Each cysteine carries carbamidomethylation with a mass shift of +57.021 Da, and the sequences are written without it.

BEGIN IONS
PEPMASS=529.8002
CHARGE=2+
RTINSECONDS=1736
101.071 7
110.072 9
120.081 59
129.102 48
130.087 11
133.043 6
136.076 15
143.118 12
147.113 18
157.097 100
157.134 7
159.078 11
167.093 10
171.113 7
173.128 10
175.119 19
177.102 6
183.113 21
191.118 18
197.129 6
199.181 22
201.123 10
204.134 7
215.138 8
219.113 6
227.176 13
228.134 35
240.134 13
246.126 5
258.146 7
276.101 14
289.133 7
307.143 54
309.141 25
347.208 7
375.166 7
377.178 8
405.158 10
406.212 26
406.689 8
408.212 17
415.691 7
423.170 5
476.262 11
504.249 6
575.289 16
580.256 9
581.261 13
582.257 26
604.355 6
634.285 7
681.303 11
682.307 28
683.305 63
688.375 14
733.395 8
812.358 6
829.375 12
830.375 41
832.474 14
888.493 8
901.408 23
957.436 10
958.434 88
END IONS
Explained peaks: a2 = 143.118, b2 = 171.113, y1 = 175.119, b3-H2O = 240.134, b3 = 258.146, y5 = 504.249, y6 = 575.289, y7 = 688.375, y9 = 888.493
Peptide call: VASILATGGNR
Match probability: 0.90
Modified residues: none
Formula: C44H79N15O15
Monoisotopic mass: 1057.5880 Da
Share of listed intensity explained: 9%
Bonds covered: 6 of 10
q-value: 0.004
Protein: Growth hormone inducible transmembrane protein (GHITM, K9K4F5)
Observed mass: 1057.586 Da

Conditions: This one is from Equus caballus. The protease here was trypsin. Acquisition details: instrument Q Exactive HF, fragmentation HCD.